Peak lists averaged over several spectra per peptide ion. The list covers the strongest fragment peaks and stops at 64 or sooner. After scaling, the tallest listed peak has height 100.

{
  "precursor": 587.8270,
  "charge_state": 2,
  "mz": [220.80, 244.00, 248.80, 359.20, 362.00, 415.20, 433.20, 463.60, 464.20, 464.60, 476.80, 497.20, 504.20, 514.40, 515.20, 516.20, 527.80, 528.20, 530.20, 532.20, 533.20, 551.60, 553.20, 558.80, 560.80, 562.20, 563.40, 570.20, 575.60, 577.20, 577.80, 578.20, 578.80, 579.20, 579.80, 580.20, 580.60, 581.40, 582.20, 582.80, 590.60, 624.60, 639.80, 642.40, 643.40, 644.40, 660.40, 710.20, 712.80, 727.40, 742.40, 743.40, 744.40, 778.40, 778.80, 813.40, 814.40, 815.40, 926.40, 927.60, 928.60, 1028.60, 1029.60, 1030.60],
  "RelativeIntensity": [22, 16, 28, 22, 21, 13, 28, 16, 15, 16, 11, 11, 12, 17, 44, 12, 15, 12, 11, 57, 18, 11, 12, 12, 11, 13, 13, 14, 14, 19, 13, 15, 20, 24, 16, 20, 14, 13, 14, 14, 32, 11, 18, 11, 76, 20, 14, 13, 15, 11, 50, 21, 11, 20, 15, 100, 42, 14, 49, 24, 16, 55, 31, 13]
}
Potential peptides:
  TFIAVKPDGVQ, probability 60%
  TFLAVKPDGVQ, probability 40%
Annotated peaks (top candidate): 515.20 (y5), 643.40 (y6), 742.40 (y7), 813.40 (y8), 926.40 (y9), 362.00 (b3), 433.20 (b4), 532.20 (b5), 660.40 (b6), 1028.60 (b10), 497.20 (y5-H2O), 415.20 (b4-H2O), 642.40 (b6-H2O), 578.80 (p-H2O(2+)), 516.20 (y5 13C), 533.20 (b5 13C), 644.40 (y6 13C), 743.40 (y7 13C), 814.40 (y8 13C), 927.60 (y9 13C), 1029.60 (b10 13C)

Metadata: The analysed material came from Danio rerio. The peptide ions were fragmented by CID. MS2 resolution: low (0.5 m/z tolerance).